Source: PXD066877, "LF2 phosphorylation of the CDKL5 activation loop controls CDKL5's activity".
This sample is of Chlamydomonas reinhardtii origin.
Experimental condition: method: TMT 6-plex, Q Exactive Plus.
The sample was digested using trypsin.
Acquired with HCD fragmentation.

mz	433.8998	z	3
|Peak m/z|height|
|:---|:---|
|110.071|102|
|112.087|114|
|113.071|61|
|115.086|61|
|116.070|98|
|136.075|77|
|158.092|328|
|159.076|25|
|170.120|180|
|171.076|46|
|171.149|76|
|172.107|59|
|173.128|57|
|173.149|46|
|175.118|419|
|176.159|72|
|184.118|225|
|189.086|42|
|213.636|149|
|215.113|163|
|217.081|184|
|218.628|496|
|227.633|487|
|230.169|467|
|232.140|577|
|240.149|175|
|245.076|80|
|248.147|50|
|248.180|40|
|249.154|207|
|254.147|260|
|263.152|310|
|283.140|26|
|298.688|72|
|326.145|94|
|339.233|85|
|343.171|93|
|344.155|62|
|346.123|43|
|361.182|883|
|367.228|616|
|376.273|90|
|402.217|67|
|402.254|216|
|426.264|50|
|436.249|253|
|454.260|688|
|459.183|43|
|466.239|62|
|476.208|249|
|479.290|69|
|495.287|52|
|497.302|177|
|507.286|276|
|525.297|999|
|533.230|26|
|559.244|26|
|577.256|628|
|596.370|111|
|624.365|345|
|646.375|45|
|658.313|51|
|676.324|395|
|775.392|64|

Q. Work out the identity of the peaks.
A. 110.071 Imm-H, 112.087 Imm-R-NH3, 158.092 y1-NH3, 159.076 int SA, 175.118 y1, 184.118 b1²⁺, 189.086 int TD-CO, 215.113 y2-NH3, 217.081 int TD, 218.628 b2-H2O²⁺, 227.633 b2²⁺, 230.169 intact tag, 232.140 y2, 245.076 int DE, 254.147 b3-H2O²⁺, 263.152 b3²⁺, 339.233 a1, 343.171 y3-H2O, 344.155 y3-NH3, 346.123 int TDE, 361.182 y3, 367.228 b1, 426.264 a2, 436.249 b2-H2O, 454.260 b2, 459.183 y4-NH3, 476.208 y4, 497.302 a3, 507.286 b3-H2O, 525.297 b3, 559.244 y5-H2O, 577.256 y5, 596.370 a4, 624.365 b4, 658.313 y6-H2O, 676.324 y6, 775.392 y7

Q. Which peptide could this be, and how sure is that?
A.
  (tmt)-HSAVVTDEGR (high, 99%)

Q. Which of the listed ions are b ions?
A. b1, b2, b3 and b4.

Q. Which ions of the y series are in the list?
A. y1, y2, y3, y4, y5, y6 and y7.